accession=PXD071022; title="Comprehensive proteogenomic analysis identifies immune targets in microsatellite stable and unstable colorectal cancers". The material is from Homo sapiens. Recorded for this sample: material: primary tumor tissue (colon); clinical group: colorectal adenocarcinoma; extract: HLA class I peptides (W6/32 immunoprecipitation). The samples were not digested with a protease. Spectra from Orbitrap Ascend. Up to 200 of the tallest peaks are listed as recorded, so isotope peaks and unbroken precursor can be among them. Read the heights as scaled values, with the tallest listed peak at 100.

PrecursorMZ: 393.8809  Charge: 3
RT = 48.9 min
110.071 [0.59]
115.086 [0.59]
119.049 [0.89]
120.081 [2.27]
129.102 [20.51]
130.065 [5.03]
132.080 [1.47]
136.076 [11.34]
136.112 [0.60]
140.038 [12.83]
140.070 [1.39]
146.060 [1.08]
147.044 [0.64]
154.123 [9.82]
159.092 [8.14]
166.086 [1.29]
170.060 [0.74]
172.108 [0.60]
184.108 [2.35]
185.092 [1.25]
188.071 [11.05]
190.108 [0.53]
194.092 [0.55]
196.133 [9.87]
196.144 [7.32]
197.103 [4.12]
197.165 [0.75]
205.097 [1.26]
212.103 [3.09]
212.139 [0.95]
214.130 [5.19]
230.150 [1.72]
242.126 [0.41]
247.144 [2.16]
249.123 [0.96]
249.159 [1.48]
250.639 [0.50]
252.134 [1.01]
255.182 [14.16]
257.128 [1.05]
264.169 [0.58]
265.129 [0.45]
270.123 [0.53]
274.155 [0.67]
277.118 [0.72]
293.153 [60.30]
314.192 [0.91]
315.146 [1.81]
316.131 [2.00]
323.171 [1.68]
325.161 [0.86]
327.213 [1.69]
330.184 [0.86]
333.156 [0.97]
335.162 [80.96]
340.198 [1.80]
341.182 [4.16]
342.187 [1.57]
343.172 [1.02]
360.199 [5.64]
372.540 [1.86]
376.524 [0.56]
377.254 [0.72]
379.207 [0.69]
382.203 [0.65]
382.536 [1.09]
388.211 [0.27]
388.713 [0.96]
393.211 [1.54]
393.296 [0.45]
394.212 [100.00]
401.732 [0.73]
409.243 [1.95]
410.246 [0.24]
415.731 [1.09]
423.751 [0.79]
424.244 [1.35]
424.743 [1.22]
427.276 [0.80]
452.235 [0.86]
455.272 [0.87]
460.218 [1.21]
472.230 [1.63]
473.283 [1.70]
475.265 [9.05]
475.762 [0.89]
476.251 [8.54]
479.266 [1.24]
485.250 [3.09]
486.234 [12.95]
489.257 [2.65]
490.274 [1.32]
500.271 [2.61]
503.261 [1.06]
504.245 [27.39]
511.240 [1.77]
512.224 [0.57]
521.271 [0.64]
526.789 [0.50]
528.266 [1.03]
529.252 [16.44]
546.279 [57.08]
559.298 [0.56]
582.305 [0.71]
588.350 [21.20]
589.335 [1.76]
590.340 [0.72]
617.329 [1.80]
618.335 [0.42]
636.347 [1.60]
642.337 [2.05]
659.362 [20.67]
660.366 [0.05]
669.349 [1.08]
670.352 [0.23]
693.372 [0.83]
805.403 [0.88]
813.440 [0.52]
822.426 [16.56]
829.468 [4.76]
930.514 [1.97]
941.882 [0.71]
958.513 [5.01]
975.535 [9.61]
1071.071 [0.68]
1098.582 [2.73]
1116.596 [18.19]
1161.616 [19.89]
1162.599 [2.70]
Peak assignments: 205.097 = y1 +W, 333.156 = y2 +Q, 489.257 = y3 +R, 546.279 = y4 +G, 659.362 = y5 +L, 330.184 = y5^2+, 822.426 = y6 +Y, 521.271 = b4, 424.244 = b7^2+ +LGR, 975.535 = b8 +Q, 315.146 = y2-H2O, 316.131 = y2-NH3, 472.230 = y3-NH3, 528.266 = y4-H2O, 529.252 = y4-NH3, 265.129 = y4-NH3^2+, 642.337 = y5-NH3, 805.403 = y6-NH3, 212.103 = b2-H2O, 340.198 = b3-H2O, 341.182 = b3-NH3, 503.261 = b4-H2O, 504.245 = b4-NH3, 252.134 = b4-H2O^2+, 617.329 = b5-NH3, 829.468 = b7-H2O, 415.731 = b7-NH3^2+, 958.513 = b8-NH3, 479.266 = b8-H2O^2+, 327.213 = internal LGR, 342.187 = internal GRQ, 393.211 = internal TKY, 455.272 = internal LGRQ, 490.274 = internal YLGR, 136.076 = Y immonium, 159.092 = W immonium, 424.743 = b7^2+ M+1, 618.335 = b5-NH3 M+1, 660.366 = y5 M+1
Interpretation: QTKYLGRQW
Estimated confidence: firm, 99%
Next best: none
Molecular formula: C54H82N16O14 | Intensity explained: 30% | Bond coverage: 6 of 8 | Precursor neutral mass: 1178.621 Da